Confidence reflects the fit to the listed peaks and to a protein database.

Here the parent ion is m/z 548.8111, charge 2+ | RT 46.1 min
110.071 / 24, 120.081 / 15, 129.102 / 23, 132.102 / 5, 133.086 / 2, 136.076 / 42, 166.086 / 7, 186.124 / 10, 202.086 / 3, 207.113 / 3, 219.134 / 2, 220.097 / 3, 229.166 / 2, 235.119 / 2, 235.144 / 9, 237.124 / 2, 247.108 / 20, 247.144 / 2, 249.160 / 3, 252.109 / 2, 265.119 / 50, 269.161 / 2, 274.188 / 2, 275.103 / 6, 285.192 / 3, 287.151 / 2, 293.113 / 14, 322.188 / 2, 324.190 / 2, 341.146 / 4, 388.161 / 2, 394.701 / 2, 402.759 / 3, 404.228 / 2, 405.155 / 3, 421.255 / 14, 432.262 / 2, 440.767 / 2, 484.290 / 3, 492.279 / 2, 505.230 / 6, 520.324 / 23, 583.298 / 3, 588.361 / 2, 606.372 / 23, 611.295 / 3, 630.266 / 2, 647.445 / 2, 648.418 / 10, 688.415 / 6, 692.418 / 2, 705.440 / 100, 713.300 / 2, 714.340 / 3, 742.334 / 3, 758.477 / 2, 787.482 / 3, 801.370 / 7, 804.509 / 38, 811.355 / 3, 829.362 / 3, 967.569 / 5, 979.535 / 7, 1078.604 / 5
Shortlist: {"EYVGKVFRV": "99%"}
Mods: none
Molecular formula: C52H81N13O13
Calculated monoisotopic mass: 1095.6077 Da
Error: -0.0 ppm
Intensity explained: 63%
Cleavages seen: 8 of 8
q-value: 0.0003
Source protein: Cadherin-5 (CDH5, P33151)
Location: 87-95
Measured neutral mass: 1095.608 Da
Residues the ladder does not order: none
Peaks accounted for: 120.081 -> imm. F | 136.076 -> imm. Y | 186.124 -> internal GK | 247.144 -> internal VF | 265.119 -> a(2) | 274.188 -> y(2) | 275.103 -> b(2)-H2O | 285.192 -> internal VGK | 293.113 -> b(2) | 402.759 -> y(7) 2+ | 404.228 -> y(3)-NH3 | 421.255 -> y(3) | 432.262 -> internal GKVF | 484.290 -> y(8) 2+ | 520.324 -> y(4) | 648.418 -> y(5) | 688.415 -> y(6)-NH3 | 705.440 -> y(6) | 787.482 -> y(7)-NH3 | 804.509 -> y(7) | 967.569 -> y(8) | 979.535 -> b(8)

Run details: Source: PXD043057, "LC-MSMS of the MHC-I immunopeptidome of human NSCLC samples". In terms of species, the sample is from Homo sapiens. Conditions of this sample: material: lung tumor tissue; clinical group: non-small cell lung carcinoma; extract: MHC class I immunoprecipitation (W6/32), eluted peptides. Enzyme field: none; sample not digested. Spectra from orbitrap.